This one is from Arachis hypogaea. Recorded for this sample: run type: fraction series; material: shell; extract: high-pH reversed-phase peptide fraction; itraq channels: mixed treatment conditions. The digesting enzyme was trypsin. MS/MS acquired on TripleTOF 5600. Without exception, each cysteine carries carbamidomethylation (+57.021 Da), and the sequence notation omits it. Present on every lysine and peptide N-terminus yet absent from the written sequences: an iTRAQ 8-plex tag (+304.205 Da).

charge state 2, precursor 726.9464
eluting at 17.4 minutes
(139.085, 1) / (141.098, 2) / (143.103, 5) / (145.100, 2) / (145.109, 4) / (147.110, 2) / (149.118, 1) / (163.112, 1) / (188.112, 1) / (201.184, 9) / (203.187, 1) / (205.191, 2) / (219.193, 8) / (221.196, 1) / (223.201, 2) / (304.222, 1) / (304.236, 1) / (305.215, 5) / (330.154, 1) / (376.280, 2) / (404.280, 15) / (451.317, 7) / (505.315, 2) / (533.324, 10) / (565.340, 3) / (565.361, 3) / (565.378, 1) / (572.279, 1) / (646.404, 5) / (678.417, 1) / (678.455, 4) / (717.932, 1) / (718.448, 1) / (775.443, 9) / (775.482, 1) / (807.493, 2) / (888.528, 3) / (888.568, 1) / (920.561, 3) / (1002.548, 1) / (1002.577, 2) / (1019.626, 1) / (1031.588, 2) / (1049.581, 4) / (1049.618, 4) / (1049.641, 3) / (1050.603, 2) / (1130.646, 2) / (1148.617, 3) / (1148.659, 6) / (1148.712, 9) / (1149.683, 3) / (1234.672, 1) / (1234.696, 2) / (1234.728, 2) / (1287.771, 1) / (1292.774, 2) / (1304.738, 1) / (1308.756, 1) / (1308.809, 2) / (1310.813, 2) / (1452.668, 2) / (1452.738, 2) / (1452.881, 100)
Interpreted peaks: whole tag 305.215, a1 376.280, b1 404.280, y1 451.317, b2 533.324, y2 565.361, b3 646.404, y3 678.455, parent-H2O²⁺ 717.932, parent-NH3²⁺ 718.448, b4 775.443, y4 807.493, b5 888.528, y5 920.561, b6 1002.577, y6-H2O 1031.588, y6 1049.618, parent 1452.881
Best hit: VELELNK - highly likely, 95%
PTMs: only the fixed ones
Molecular formula: C51[13C]14H113N15[15N]2O19
Calculated monoisotopic mass: 1451.8809 Da
Share of listed intensity explained: 62%
Bonds covered: 6 of 6
Residues the ladder does not order: none